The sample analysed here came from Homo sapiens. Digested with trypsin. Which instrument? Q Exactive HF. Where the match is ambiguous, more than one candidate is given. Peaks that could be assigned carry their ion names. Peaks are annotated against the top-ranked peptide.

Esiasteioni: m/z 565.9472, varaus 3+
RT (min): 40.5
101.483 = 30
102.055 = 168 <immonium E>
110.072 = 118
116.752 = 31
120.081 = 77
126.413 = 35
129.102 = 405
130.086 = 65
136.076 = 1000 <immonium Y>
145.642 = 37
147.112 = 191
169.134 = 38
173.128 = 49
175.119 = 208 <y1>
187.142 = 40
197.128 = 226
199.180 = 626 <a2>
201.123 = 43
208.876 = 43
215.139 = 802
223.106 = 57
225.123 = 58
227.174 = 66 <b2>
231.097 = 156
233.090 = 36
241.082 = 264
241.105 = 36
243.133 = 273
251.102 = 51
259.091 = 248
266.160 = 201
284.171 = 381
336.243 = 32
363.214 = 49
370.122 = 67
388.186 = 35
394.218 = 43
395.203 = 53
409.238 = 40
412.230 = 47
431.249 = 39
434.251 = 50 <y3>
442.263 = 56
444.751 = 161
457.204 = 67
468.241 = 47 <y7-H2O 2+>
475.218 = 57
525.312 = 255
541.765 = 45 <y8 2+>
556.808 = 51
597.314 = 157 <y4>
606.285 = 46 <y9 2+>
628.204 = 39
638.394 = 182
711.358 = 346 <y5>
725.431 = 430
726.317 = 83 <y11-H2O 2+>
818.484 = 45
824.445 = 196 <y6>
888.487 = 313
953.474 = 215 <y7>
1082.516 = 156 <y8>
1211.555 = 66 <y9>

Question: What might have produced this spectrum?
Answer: IIEEEEEINYMKR
Assignment confidence: near certain
Competing matches: none
Probable co-eluting peptide: ELYSILQHK, 2+, precursor 565.81. Ions: y1 147.11, b2 243.13, y2 284.17, y3 412.23, y4 525.31, y5 638.39, y6 725.43, y7 888.49